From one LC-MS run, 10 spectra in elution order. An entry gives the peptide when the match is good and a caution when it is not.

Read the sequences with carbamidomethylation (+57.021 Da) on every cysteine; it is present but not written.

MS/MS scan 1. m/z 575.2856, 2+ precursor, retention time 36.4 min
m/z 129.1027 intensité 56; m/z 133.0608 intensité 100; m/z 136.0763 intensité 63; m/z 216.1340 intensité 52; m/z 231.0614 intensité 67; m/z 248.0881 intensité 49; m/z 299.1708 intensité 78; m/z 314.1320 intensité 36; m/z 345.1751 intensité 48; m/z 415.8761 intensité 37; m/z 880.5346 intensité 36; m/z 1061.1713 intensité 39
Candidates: {"SKELTTEIDN": "85%", "something unlisted": "15%"}
Annotation:
133.0608	y1
231.0614	y2-NH3
216.1340	b2
248.0881	y2
345.1751	b3

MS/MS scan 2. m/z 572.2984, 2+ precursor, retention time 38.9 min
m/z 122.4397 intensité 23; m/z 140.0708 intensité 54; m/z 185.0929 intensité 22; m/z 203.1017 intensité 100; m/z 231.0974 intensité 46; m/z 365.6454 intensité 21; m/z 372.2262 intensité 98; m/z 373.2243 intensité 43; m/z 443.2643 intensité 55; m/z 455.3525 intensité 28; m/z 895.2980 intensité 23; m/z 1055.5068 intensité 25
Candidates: {"TEEDLIAPGAK": "90%"}
Annotation:
203.1017	a2
372.2262	y4
443.2643	y5
231.0974	b2

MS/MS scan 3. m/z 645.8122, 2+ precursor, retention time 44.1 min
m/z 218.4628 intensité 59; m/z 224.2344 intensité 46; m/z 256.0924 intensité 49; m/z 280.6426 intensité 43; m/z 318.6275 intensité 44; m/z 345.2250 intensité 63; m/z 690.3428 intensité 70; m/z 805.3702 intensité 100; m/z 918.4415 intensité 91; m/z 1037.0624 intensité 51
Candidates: {"EGSVLDSEEGIR": "90%"}
Annotation:
805.3702	y7
918.4415	y8
690.3428	y6
345.2250	y3
256.0924	b3-H2O

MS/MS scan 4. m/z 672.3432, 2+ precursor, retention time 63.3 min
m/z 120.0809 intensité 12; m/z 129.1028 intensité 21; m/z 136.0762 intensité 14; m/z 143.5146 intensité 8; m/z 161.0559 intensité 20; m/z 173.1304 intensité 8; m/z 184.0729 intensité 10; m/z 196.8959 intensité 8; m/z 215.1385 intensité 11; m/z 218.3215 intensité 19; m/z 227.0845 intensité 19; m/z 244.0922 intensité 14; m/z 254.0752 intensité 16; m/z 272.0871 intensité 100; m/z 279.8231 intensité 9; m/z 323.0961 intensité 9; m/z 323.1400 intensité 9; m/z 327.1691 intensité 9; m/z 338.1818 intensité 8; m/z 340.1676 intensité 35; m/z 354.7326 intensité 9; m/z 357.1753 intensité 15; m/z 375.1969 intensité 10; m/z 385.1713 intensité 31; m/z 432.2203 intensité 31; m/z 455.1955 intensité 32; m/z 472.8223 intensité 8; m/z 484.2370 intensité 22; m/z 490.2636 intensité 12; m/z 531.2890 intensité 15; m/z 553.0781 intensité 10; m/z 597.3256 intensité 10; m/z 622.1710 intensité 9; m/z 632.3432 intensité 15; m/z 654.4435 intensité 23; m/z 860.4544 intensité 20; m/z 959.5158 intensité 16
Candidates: {"[Formyl]-DQIVDLTVGNNK": "85%", "something unlisted": "15%"}
Annotation:
272.0871	b2
432.2203	y4
385.1713	b3
484.2370	b4
129.1028	y1-H2O
860.4544	y8
254.0752	b2-H2O
959.5158	y9
531.2890	y5
632.3432	y6
357.1753	a3
244.0922	a2
215.1385	int(LT)
375.1969	y3

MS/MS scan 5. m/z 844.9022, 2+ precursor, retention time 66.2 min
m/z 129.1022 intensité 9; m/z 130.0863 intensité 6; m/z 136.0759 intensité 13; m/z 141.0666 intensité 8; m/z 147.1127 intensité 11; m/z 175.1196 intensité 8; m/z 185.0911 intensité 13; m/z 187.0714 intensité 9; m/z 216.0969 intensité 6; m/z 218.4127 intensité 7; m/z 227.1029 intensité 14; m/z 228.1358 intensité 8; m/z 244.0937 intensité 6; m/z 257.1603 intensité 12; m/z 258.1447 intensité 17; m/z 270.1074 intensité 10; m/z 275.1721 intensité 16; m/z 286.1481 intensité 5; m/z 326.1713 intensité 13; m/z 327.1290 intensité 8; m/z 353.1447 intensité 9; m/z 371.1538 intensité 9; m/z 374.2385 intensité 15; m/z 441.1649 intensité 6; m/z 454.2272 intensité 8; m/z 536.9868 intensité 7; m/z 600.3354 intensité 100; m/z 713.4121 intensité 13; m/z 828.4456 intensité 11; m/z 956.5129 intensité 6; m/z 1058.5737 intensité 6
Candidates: {"ADTTENTQDIPEVQK": "99%"}
Annotation:
600.3354	y5
258.1447	y2-NH3
275.1721	y2
374.2385	y3
227.1029	int(PE)
326.1713	int(DIP)
713.4121	y6
257.1603	y2-H2O
147.1127	y1
828.4456	y7
270.1074	b3-H2O
129.1022	y1-H2O
187.0714	b2
371.1538	b4-H2O
454.2272	int(QDIP)
228.1358	int(VQ)
216.0969	int(NT)
956.5129	y8
244.0937	int(EN)
130.0863	y1-NH3

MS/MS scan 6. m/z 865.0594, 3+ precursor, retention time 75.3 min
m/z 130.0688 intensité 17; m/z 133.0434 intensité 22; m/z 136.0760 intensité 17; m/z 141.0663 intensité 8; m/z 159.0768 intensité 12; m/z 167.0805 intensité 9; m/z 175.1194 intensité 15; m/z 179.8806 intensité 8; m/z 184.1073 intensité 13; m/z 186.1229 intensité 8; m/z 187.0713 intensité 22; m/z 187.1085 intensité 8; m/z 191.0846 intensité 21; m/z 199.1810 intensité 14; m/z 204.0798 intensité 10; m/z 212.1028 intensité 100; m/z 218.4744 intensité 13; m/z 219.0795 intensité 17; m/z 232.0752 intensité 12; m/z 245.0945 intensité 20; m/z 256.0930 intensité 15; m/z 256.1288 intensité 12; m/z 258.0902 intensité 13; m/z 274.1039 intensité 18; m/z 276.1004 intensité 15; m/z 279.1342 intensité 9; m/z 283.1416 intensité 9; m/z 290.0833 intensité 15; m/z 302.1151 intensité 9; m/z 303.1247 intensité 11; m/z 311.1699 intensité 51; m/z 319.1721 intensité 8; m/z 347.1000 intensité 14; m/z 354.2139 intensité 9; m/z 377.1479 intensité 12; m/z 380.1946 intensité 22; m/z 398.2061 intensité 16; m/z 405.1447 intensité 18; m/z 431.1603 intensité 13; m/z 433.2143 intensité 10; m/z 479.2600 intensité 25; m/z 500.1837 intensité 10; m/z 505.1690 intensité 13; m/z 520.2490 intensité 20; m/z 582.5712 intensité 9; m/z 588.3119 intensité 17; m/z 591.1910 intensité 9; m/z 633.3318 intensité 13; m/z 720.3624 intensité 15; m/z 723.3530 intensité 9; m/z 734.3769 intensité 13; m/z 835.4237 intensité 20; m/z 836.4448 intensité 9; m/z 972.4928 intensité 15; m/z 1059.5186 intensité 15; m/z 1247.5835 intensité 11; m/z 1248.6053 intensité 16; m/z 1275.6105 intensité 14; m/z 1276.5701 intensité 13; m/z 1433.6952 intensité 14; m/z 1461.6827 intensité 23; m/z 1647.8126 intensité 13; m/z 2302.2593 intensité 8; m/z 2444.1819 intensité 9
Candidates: {"MSGECAPNVS[Formyl]VSVSTSHTTISGGGSR": "40%", "MSGECAPNVSVSVS[Formyl]TSHTTISGGGSR": "20%", "MSGECAPNVSVS[Formyl]VSTSHTTISGGGSR": "20%", "MSGECAPNVSVSVST[Formyl]SHTTISGGGSR": "5%", "something unlisted": "15%"}
The site of the modification is ambiguous.
Annotation (best match):
311.1699	int(PNV)
133.0434	imm. C(cam)
191.0846	a2
520.2490	y6
835.4237	y9
274.1039	int(SGE)
405.1447	b4
219.0795	b2
256.0930	int(SGE-H2O)
1059.5186	y11
972.4928	y10
276.1004	b3
175.1194	y1
347.1000	int(GEC)
1433.6952	y15
633.3318	y7
258.0902	b3-H2O
734.3769	y8
377.1479	a4
1247.5835	y13
433.2143	y5
283.1416	int(APN)
319.1721	y3

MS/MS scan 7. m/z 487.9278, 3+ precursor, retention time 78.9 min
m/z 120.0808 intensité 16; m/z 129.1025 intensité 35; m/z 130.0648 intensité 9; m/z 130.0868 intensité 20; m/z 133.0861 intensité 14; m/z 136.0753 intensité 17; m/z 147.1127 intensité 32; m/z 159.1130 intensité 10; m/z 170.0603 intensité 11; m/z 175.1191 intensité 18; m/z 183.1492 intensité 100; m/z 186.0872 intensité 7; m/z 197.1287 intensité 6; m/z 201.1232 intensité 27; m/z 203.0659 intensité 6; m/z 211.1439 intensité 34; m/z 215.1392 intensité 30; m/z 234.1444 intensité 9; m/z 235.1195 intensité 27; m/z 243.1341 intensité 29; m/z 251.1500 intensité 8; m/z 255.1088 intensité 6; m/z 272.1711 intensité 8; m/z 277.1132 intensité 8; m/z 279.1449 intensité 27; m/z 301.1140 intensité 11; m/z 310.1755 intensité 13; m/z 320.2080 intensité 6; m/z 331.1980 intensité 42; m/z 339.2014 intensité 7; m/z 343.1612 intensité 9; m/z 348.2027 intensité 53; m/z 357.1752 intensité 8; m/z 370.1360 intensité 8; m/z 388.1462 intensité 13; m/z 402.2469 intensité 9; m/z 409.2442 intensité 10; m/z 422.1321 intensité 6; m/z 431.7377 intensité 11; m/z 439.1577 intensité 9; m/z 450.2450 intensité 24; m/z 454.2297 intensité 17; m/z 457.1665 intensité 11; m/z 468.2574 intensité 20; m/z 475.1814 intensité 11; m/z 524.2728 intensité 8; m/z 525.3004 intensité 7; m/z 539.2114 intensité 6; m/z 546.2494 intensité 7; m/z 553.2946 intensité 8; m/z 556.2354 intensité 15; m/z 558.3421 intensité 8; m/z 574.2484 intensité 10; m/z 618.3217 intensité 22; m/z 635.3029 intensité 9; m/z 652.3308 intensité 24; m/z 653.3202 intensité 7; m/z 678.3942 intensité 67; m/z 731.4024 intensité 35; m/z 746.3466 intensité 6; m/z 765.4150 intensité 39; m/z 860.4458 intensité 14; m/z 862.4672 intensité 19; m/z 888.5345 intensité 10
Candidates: {"SN[Deamidated]GQSVPIPIHPSK": "98%"}
Annotation:
678.3942	y6
348.2027	int(PIH)
331.1980	y3
129.1025	y1-H2O
147.1127	y1
450.2450	y4-H2O
468.2574	y4
130.0868	y1-NH3
556.2354	b6-H2O
388.1462	b4
301.1140	int(N[Deamidated]GQ)
475.1814	b5
457.1665	b5-H2O
888.5345	y8
574.2484	b6
234.1444	y2
370.1360	b4-H2O
558.3421	int(PIPIH)
546.2494	a6
203.0659	b2

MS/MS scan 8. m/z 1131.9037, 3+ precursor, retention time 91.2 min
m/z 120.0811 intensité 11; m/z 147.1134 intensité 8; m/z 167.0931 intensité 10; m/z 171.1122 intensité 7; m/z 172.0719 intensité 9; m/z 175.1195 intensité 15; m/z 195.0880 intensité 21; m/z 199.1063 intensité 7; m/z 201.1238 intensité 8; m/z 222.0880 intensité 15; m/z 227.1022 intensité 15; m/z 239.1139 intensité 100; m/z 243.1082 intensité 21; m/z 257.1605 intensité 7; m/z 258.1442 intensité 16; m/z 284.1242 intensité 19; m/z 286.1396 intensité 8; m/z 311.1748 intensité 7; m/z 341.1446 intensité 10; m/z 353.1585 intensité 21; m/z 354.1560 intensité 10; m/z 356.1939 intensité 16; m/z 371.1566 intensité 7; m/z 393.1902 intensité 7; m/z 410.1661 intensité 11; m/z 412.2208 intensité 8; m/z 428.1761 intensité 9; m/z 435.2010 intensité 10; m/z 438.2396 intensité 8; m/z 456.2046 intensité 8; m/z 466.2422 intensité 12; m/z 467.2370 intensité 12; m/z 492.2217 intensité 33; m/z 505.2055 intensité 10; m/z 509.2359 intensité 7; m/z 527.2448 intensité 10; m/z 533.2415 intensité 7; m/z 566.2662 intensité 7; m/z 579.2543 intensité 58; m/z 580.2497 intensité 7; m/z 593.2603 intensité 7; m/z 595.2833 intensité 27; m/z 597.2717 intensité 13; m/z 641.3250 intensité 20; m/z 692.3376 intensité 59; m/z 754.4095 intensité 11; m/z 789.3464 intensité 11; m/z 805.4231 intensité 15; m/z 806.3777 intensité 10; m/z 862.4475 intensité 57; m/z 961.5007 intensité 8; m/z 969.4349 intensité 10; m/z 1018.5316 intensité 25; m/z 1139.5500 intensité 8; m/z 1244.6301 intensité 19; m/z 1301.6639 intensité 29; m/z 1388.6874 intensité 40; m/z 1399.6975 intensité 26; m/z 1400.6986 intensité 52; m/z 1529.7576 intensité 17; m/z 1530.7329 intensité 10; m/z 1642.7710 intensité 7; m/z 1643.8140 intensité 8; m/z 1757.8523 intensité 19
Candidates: {"VGDTTAFNYGLLN[Deamidated]GLLGNAISGPEGVGILSGCQK": "75%", "VGDTTAFNYGLLNGLLGN[Deamidated]AISGPEGVGILSGCQK": "15%"}
Annotation (best match):
692.3376	b7
579.2543	y5
862.4475	y8
1388.6874	y14
492.2217	y4
1301.6639	y13
1018.5316	y10
243.1082	int(GNA)
284.1242	int(GPE)
1244.6301	y12
258.1442	y2-NH3
356.1939	int(LGNA)
805.4231	y7
227.1022	int(PE)
120.0811	imm. F
789.3464	b8-NH3
969.4349	b9
806.3777	b8
527.2448	b6-H2O
341.1446	int(GPEG)
435.2010	y3
172.0719	int(GN)
456.2046	b5-H2O
147.1134	y1
286.1396	int(LN[Deamidated]G)
1139.5500	b11
201.1238	int(IS)
961.5007	y9
199.1063	int(PE-CO)
371.1566	int(SGPE)
257.1605	y2-H2O
171.1122	int(GL)

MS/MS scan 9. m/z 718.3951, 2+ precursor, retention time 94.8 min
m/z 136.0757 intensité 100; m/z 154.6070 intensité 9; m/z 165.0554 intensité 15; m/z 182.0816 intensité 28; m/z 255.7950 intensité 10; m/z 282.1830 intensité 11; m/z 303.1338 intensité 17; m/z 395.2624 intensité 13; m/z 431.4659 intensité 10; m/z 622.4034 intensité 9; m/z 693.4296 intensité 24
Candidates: {"APLIANIVLDYAY": "90%"}
Annotation:
136.0757	imm. Y
182.0816	y1
693.4296	b7
395.2624	b4
282.1830	b3

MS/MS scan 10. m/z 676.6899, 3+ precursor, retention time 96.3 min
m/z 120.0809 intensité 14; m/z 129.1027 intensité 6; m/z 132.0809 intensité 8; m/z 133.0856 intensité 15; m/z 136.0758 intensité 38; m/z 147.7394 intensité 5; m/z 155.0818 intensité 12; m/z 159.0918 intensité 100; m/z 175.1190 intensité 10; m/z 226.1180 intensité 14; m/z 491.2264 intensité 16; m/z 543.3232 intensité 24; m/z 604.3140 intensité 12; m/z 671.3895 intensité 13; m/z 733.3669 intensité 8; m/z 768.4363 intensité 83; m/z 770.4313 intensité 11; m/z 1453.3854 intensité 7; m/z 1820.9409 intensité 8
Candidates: {"[Formyl]-IYWLEAATGNIPGAPALSR": "35%", "something unlisted": "65%"}
Annotation:
159.0918	imm. W
768.4363	y8
136.0758	imm. Y
543.3232	y5
491.2264	b3
226.1180	int(PGA)
671.3895	y7
155.0818	int(PG)
604.3140	b4
175.1190	y1
733.3669	b5

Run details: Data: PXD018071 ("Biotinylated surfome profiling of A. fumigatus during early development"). The sample was prepared from Aspergillus fumigatus CEA10. The sample: strain: CEA10; extract: SDS buffer extract. For digestion, trypsin was used. Instrument for these spectra: Q Exactive HF.